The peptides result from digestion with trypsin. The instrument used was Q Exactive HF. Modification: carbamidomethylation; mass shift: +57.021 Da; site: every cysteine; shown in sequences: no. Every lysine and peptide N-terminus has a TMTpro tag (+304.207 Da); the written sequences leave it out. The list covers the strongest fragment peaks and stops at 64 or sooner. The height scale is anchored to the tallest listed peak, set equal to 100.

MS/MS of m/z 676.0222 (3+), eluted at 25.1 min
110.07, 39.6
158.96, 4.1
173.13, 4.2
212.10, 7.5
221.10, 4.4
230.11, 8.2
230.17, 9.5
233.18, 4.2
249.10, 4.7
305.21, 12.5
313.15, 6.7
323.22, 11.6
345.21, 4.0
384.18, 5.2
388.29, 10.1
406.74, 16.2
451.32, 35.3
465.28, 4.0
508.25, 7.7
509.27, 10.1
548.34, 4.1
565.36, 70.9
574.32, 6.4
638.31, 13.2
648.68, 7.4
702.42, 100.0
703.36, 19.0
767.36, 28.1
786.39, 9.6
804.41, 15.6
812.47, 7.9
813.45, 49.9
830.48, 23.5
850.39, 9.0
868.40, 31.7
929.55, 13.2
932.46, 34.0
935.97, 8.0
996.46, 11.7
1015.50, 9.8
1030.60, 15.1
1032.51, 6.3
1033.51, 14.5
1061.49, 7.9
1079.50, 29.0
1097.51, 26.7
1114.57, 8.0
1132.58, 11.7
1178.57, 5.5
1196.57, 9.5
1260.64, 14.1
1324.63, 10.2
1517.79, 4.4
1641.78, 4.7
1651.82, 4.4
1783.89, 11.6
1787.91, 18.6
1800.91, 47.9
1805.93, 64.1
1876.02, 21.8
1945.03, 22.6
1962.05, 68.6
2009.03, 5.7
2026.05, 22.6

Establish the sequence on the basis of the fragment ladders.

The uncharged mass of the precursor at m/z 676.0222 (3+) is 2025.045 Da.

y ladder, read from the C-terminal end, beginning with water plus a proton (19.018):
y1 451.32: +432.30 = K(+304.21)
y2 565.36: +114.04 = N
y3 702.42: +137.06 = H
y4 830.48: +128.06 = Q
y5 929.55: +99.07 = V
y6 1030.60: +101.05 = T
y? 1517.79: +487.19 = an unassigned stretch
How far from the last y ion to MH+? 508.26 = possibly G + M(+15.99), after taking off the terminal +304.21 (order not shown)

b ions in order from the N-terminus, measured from a proton (1.007):
b2 509.27: +508.26 = possibly G + M(+15.99), after taking off the terminal +304.21 (order not shown)
b3 638.31: +129.04 = E
b4 767.36: +129.05 = E
b5 868.40: +101.04 = T
b6 996.46: +128.06 = Q
b7 1097.51: +101.05 = T
b8 1196.57: +99.06 = V
b9 1324.63: +128.06 = Q
Between the last b ion and the whole peptide (MH+ - H2O): 683.41 = an unassigned stretch

That gives [gap 508.26]EETQTVQHNK; these steps do not settle the rest.

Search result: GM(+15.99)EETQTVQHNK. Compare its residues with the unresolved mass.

(+304.21)-GM(+15.99) weighs 508.264, for the gap of 508.26.
Peptide mass: 2025.045 Da (calculated).

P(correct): 0.99
Matched peaks: y3 = 702.42 | y2 = 565.36 | y4-NH3 = 813.45 | immonium H = 110.07 | y1 = 451.32 | b6-CH4SO = 932.46 | b5 = 868.40 | b7-H2O = 1079.50 | b4 = 767.36 | b7 = 1097.51 | y4 = 830.48 | p = 2026.05 | b4-CH4SO = 703.36 | b5-CH4SO = 804.41 | y6 = 1030.60 | b7-CH4SO = 1033.51 | b9-CH4SO = 1260.64 | b3 = 638.31 | y5 = 929.55 | cleaved tag = 305.21 | b8-CH4SO = 1132.58 | b6 = 996.46 | b9 = 1324.63 | b2 = 509.27 | b8 = 1196.57 | b5-H2O = 850.39 | internal-TQ = 230.11 | y4-H2O = 812.47 | internal-TQ-H2O = 212.10 | b3-CH4SO = 574.32 | b8-H2O = 1178.57 | y10 = 1517.79 | y2-NH3 = 548.34 | y5(2+) = 465.28